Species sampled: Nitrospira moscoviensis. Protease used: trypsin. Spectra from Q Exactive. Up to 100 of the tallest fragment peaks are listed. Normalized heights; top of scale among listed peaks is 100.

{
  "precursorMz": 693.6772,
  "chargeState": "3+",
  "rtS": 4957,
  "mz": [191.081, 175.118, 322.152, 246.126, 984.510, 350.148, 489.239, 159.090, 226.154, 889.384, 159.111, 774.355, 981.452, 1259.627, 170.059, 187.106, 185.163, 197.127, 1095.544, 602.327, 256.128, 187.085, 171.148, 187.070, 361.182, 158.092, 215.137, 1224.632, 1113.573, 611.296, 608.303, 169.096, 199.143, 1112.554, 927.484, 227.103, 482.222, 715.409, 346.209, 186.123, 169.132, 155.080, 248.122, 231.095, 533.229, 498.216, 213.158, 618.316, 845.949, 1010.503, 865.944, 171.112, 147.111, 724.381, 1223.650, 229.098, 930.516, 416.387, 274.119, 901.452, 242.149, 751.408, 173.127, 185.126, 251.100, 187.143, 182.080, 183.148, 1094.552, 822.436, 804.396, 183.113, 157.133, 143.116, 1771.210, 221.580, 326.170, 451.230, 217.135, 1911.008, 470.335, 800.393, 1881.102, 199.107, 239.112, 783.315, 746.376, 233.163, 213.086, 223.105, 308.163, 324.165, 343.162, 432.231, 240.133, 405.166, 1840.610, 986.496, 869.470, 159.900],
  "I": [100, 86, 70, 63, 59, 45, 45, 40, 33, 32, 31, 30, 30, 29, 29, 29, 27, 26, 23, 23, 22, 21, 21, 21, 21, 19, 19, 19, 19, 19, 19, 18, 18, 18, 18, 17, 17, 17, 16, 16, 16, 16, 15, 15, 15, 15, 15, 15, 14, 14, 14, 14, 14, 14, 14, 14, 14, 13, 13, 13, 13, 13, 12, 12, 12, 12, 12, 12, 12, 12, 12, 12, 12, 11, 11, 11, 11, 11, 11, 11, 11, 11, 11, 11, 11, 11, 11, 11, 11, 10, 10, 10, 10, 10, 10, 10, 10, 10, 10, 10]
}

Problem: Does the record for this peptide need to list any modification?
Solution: No, there is none to report.

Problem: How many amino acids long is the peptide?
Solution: Peptide length = 19 residues.

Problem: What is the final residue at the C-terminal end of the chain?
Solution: Arginine, symbol R.

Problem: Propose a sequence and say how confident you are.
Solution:
1. YWLDGGKFQGPDLLGAGER (prob. 99%)

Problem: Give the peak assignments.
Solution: y1-NH3 = 158.092, imm(W) = 159.090, y1 = 175.118, internal-LGA = 242.149, a2 = 322.152, internal-PDL = 326.170, internal-LDGG = 343.162, b2 = 350.148, y3 = 361.182, y5 = 489.239, y6 = 602.327, y7 = 715.409, y16-NH3++ = 800.393, y9 = 927.484, y10 = 984.510, y11-H2O = 1094.552, b9 = 1095.544, y11 = 1112.554, y12 = 1259.627

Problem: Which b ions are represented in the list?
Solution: b2 and b9.

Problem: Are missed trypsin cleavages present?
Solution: Uncut after K7; total 1.

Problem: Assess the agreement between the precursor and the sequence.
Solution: The error is -5.9 ppm, given a calculated m/z of 693.6813.